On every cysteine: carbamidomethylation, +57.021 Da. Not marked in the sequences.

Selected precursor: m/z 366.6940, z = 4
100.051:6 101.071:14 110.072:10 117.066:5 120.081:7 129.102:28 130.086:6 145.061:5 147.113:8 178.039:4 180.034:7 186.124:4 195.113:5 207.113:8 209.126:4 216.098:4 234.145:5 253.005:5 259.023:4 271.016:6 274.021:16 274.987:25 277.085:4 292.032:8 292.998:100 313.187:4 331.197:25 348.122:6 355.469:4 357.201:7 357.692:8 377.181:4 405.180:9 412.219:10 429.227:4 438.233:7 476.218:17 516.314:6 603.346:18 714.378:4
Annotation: {"147.113": "y(1) +K", "234.145": "y(2) +S", "331.197": "y(3) +P", "516.314": "y(5) +GK", "603.346": "y(6) +S", "438.233": "y(9)(2+) +GSQ", "405.180": "b(3) +KM(ox)E", "476.218": "b(4) +A", "129.102": "y(1)-18", "130.086": "y(1)-17", "313.187": "y(3)-18", "714.378": "y(7)-17", "357.201": "y(7)-18(2+)", "357.692": "y(7)-17(2+)", "429.227": "y(9)-18(2+)", "412.219": "b(4)-64", "377.181": "a(3)", "348.122": "M(ox)EA internal", "101.071": "immonium Q"}
Peptide: KM(ox)EALGSQSGKPSK
ID confidence: 0.99
Alternatives: nothing close
PTMs: oxidation on M2
Chemical formula: C60H106N18O22S
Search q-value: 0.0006
Neutral mass: 1462.747 Da
Stretches of unproven order: K1-E3, G6-Q8, G10-K11

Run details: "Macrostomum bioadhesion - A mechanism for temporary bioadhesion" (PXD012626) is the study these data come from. Organism of origin: Macrostomum lignano. Conditions of this sample: strain: DV1. Digestion of the proteins employed trypsin. Fragmentation: HCD; instrument: Q Exactive.